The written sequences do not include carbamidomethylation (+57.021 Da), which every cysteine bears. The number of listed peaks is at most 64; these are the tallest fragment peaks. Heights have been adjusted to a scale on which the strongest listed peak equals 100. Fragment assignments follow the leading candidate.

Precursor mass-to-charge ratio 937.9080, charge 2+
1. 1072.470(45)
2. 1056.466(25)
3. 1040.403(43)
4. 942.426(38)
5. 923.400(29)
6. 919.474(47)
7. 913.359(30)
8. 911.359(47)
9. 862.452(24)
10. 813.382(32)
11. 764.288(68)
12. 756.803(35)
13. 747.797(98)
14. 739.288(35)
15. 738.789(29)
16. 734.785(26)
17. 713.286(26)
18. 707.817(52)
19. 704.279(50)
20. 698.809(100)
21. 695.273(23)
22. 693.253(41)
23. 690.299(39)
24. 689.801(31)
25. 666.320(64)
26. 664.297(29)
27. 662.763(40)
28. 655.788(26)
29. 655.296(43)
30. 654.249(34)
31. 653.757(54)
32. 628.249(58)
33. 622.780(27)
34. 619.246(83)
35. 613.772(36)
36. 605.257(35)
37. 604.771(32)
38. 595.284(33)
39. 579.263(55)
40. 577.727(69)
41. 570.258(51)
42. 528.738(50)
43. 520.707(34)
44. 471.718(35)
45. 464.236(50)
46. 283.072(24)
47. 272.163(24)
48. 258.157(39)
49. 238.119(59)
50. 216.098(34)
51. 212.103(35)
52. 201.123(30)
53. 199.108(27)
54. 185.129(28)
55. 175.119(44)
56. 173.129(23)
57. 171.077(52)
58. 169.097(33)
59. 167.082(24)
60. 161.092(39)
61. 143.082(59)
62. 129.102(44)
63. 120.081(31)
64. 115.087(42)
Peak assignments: y2 +AA at 161.092; b2 +TR at 258.157; b5 +S[+79.9663]HM at 693.253; b6 +A at 764.288; b7 +F at 911.359; b8 +E at 1040.403; b8(2+) at 520.707; b9(2+) +N at 577.727; b10(2+) +T at 628.249; y2-18 at 143.082; b4-98 at 464.236; b6-98 at 666.320; b7-98 at 813.382; b8-98 at 942.426; b8-98(2+) at 471.718; b9-98 at 1056.466; b9-98(2+) at 528.738; b10-98(2+) at 579.263; b10-18(2+) at 619.246; b11-98(2+) at 622.780; b11-18(2+) at 662.763; b12-18(2+) at 713.286; b13-18(2+) at 756.803; int. SI-28 at 173.129; int. IA at 185.129; int. SI at 201.123; int. NT at 216.098; int. SIA at 272.163; F immonium at 120.081
Peptide: TRS[+79.9663]HMAFENTSTSIAAA (0.85) or T[+79.9663]RSHMAFENTSTSIAAA (0.15)
Chemical formula: C74H120N23O30PS
Error: -0.8 ppm
Backbone bonds with an ion: 8 of 16
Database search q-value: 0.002
Protein match: UTP--glucose-1-phosphate uridylyltransferase (NCU02797, Q7SEL5)
Protein positions: 30-46
Taxon: Neurospora crassa
Neutral mass: 1873.801 Da
Specificity: one end was not made by the enzyme

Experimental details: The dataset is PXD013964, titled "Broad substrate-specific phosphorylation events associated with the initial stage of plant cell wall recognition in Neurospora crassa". Source organism: Neurospora crassa. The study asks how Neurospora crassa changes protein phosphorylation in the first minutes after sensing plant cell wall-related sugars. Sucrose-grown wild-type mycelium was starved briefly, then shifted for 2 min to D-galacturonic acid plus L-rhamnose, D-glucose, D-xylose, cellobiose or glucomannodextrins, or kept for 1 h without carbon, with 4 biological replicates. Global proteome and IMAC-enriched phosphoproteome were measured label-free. Sample details: strain: FGSC 2489; genotype: wild type; medium: Vogel's salts, pre-grown on 2% sucrose; treatment: cellobiose; dose: 0.5%; time: 2 minute; extract: IMAC phosphopeptide enrichment. The proteins underwent trypsin digestion. The peptides were measured on Q Exactive.